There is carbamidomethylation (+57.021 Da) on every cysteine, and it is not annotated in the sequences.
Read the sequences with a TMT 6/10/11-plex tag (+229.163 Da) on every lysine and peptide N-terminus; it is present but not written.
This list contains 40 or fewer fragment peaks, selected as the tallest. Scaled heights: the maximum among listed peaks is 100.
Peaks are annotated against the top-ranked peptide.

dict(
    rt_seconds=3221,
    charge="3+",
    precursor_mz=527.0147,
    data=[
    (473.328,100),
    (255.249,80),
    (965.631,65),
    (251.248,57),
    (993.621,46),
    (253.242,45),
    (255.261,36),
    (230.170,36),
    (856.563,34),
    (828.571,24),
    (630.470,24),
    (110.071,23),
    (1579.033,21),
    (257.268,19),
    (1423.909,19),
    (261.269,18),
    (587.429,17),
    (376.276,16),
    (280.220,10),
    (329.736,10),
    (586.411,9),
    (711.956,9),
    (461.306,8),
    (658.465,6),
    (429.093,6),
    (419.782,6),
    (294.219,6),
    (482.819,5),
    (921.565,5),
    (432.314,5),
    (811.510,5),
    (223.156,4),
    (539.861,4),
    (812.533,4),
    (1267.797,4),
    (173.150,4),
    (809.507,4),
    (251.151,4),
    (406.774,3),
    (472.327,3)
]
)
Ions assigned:
mz,ion
376.276,y1
473.328,y2
586.411,y3
921.565,y6
587.429,b1
294.219,b1++
658.465,b2
329.736,b2++
856.563,b4
993.621,b5
419.782,b4-H2O++
630.470,a2
828.571,a4
965.631,a5
1579.033,precursor
110.071,imm(H)
230.170,whole tag
Sequences that fit:
* KAPTHLPK | 99%
Mods: only the fixed ones
Elemental formula: C65[13C]12H130N15[15N]3O16
Calculated monoisotopic mass: 1578.0226 Da
Error: -0.2 ppm
Backbone bonds with an ion: 6 of 7
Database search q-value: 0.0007
Protein: phosphoenolpyruvate carboxykinase (GTP) (A0A3Q2FEZ2)
Protein positions: 512-519
Organism: Cyprinodon variegatus
Residues whose order the peaks leave open: P3-T4

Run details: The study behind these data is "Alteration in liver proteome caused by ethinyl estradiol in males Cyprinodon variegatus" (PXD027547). The specimen is from Cyprinodon variegatus. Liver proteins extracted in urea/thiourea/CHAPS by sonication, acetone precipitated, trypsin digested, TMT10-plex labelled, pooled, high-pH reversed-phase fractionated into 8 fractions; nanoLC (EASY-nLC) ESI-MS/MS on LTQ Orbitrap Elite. The digest was prepared with trypsin. Instrument for these spectra: LTQ Orbitrap Elite.